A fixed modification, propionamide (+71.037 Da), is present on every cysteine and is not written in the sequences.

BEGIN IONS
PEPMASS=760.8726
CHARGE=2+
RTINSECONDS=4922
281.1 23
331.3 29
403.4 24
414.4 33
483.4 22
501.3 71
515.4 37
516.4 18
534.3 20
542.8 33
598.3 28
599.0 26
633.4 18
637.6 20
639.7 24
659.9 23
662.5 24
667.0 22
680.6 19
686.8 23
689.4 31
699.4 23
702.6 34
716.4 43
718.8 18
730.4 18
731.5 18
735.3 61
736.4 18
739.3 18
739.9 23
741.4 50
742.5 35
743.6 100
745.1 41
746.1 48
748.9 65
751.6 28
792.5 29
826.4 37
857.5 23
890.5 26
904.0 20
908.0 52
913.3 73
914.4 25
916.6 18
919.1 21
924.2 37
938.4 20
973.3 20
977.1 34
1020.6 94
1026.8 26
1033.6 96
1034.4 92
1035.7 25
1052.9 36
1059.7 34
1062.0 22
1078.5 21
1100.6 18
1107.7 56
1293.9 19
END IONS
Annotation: no assignments
Peptide matches: no reliable match
Neutral mass: 1519.731 Da

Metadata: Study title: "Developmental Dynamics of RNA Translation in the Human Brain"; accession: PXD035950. This one is from Homo sapiens. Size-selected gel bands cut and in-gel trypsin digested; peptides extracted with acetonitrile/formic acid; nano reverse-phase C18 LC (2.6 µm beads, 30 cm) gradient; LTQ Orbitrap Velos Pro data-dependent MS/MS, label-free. Experimental condition: material: neurons. The enzyme used for digestion was trypsin. Instrument and fragmentation method: LTQ Orbitrap Velos, CID. Fragment tolerance: 0.5 m/z.